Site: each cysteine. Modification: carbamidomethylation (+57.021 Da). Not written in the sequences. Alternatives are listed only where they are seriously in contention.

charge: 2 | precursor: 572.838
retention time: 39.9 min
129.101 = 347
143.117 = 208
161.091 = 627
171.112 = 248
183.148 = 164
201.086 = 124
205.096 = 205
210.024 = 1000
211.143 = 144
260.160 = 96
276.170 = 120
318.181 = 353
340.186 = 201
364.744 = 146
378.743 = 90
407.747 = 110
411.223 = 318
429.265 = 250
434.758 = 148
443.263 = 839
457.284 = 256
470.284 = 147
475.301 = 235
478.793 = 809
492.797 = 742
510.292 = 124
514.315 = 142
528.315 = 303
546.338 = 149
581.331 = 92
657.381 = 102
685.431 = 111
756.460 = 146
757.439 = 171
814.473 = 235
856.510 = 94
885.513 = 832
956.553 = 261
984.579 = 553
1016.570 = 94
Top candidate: KFKAPLEAVAA
Posterior probability: 99%
PTMs: none | Theoretical neutral mass: 1143.6652 Da | Bond coverage: 8 of 10 | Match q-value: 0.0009 | Species: Homo sapiens | Precursor neutral mass: 1143.661 Da | Residues the ladder does not order: K3-A4, P5-L6
Interpreted peaks: 143.12 [internal AV-CO], 161.09 [y2], 171.11 [internal AV], 183.15 [internal PL-CO], 201.09 [internal EA], 211.14 [internal PL], 260.16 [y3], 276.17 [b2], 340.19 [internal PLE], 407.75 [b7 2+], 411.22 [internal APLE], 443.26 [b8 2+], 457.28 [b4-H2O], 475.30 [b4], 492.80 [b9 2+], 510.29 [internal PLEAV], 528.32 [b10 2+], 581.33 [internal PLEAVA], 685.43 [b6], 814.47 [b7], 885.51 [b8], 984.58 [b9], 1016.57 [y10]

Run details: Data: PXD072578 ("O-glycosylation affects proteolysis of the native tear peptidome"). Sample species: Homo sapiens. Experimental condition: material: tear fluid; extract: endogenous peptides (10 kDa filtrate). The samples were not digested with a protease. Note that the data were acquired on Orbitrap Eclipse with HCD fragmentation.